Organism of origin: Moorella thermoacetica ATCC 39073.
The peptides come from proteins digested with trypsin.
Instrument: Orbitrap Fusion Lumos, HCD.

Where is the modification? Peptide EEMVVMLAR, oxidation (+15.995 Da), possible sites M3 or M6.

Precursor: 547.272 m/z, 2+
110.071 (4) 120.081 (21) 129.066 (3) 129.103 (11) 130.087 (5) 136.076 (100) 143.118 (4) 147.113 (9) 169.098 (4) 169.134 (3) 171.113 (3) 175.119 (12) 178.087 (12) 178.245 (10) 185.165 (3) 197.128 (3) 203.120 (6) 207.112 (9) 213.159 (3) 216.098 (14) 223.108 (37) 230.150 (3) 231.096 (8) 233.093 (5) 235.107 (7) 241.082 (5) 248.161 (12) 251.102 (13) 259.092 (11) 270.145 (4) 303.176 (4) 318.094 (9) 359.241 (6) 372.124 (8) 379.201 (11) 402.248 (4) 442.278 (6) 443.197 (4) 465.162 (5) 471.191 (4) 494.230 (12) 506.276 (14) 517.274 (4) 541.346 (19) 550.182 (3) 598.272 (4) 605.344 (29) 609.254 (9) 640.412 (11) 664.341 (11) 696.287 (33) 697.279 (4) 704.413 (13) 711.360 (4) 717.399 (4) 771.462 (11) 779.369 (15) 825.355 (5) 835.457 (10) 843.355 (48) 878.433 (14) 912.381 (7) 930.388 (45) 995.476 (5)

Placement on M6 fits y4 at 506.276, y5 at 605.344 and y6 at 704.413; placement on M3 does not. The modified residue is M6: EEMVVM[+15.9949]LAR.

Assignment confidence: 0.99
Explained peaks: 175.12 = y1, 231.10 = a2, 241.08 = b2-18, 259.09 = b2, 303.18 = y5^2, 359.24 = y3, 372.12 = b3-18, 442.28 = y4-64, 471.19 = b4-18, 506.28 = y4, 541.35 = y5-64, 605.34 = y5, 640.41 = y6-64, 704.41 = y6, 835.46 = y7